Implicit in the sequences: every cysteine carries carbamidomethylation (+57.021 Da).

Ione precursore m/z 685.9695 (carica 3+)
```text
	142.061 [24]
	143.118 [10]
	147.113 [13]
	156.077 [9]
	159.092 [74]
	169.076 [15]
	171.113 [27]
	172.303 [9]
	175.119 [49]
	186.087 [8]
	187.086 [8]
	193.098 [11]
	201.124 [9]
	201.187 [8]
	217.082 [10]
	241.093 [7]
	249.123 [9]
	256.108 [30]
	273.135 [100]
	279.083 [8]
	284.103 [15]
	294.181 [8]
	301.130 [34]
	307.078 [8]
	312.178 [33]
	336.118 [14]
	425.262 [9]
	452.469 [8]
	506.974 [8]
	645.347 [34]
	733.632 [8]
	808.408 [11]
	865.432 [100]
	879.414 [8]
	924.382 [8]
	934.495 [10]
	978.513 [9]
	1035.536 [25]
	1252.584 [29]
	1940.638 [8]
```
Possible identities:
1. NWGGNGSMGCGIGYGYLHR [very high]
Modifications: only the fixed ones
Molecular formula: C88H126N28O26S2
Monoisotopic mass: 2054.8839 Da
Cleavages seen: 10 of 18
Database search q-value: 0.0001
Observed mass: 2054.887 Da
Labelled peaks: internal GI-CO (143.118), imm W (159.092), internal GI (171.113), y_1 (175.119), a_2 (273.135), b_2-NH3 (284.103), b_2 (301.130), y_2 (312.178), y_3 (425.262), y_5 (645.347), y_6 (808.408), y_7 (865.432), y_8 (978.513), y_9 (1035.536), y_11 (1252.584)

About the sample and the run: Cleaved with trypsin. The mass spectrometer was Q Exactive.